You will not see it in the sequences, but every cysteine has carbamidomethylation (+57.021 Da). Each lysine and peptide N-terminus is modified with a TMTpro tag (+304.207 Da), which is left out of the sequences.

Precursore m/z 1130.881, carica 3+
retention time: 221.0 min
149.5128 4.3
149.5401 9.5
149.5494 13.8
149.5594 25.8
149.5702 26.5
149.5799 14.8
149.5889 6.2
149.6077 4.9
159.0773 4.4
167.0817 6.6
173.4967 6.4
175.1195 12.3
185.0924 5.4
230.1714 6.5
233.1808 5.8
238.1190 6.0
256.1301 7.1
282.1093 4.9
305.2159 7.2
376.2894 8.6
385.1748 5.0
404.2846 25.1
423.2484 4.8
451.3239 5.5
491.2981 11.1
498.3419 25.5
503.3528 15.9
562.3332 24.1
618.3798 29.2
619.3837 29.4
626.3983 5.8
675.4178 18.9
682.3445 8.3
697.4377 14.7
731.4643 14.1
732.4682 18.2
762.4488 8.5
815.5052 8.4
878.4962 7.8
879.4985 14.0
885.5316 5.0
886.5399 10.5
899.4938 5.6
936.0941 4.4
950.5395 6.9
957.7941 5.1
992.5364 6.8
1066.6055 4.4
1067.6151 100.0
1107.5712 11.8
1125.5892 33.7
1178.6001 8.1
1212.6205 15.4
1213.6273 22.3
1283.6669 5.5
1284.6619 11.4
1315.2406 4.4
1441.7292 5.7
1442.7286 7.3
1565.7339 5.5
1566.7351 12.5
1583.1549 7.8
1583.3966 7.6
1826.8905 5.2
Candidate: WALSTEDANASDPSAEGTASPESDAQPLIR
Probability correct: 0.99
Formula: C137[13C]7H225N37[15N]2O55; Cleavages seen: 17 of 29; Protein match: Cytospin-B (Specc1, Q5SXY1); Species: Mus musculus
Peak labels:
  175.12 y1
  498.34 y4
  626.40 y5
  697.44 y6
  899.49 y8
  1125.59 y10
  1212.62 y11
  1283.67 y12
  1441.73 y14
  491.30 b1
  562.33 b2
  675.42 b3
  762.45 b4
  992.54 b6
  1107.57 b7
  1178.60 b8
  1565.73 b12
  238.12 int. PSA-H2O
  256.13 int. PSA
  385.17 int. PSAE
  305.22 intact tag
  1213.63 y11 M+1
  1442.73 y14 M+1

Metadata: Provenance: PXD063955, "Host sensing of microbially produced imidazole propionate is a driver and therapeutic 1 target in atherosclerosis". The sample was obtained from Mus musculus. Cells lysed in 2% SDS/TCEP buffer with protease and phosphatase inhibitors, boiled, clarified; protein digested and analysed by LC-MS/MS on an Orbitrap Fusion, likely isobaric-labelled multiplexes with peptide fractions. The proteins were cleaved with trypsin. Fragmentation was carried out by HCD, with Orbitrap Fusion as the instrument.